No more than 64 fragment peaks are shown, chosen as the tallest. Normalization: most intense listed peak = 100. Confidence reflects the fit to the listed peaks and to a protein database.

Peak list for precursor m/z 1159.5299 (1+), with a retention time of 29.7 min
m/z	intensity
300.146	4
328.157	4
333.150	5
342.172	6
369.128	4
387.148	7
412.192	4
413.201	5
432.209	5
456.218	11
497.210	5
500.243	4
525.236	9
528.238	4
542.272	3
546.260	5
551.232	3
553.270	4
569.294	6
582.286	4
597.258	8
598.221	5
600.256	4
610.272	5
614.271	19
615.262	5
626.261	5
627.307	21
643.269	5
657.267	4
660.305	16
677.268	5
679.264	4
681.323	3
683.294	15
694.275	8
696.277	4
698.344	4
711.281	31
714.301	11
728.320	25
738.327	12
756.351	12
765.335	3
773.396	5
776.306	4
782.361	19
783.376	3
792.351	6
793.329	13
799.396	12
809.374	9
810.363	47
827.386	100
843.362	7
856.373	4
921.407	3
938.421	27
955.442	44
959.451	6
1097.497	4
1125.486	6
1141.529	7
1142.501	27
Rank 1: AEGEINNVQW (confidence 99%)
Modifications: none
Calculated mass: 1158.5306 Da
Explained intensity: 65%
Backbone bonds with an ion: 7 of 9
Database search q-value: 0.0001
Protein match: DDB1- and CUL4-associated factor 7 (DCAF7, P61962)
Order taken from the database: A1-E2, G3-E4
Interpreted peaks: 333.150 y2, 432.209 y3, 546.260 y4, 660.305 y5, 773.396 y6, 959.451 y8, 387.148 b4, 500.243 b5, 614.271 b6, 728.320 b7, 827.386 b8, 955.442 b9, 643.269 y5-NH3, 756.351 y6-NH3, 597.258 b6-NH3, 711.281 b7-NH3, 809.374 b8-H2O, 810.363 b8-NH3, 938.421 b9-NH3, 799.396 a8, 1141.529 parent-H2O, 1142.501 parent-NH3, 328.157 NNV internal, 342.172 INN internal, 456.218 NNVQ internal

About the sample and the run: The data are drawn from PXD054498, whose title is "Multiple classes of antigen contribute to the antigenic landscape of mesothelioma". The material is from Homo sapiens. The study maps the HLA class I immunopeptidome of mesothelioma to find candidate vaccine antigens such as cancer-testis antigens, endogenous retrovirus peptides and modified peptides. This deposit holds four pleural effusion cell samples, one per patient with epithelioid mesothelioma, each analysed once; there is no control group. Sample conditions: material: pleural effusion cells; clinical group: epithelioid malignant pleural mesothelioma; extract: HLA class I peptides (W6/32 immunoprecipitation). Protease treatment was omitted before the peptides were measured. Recorded on Bruker Daltonics timsTOF series.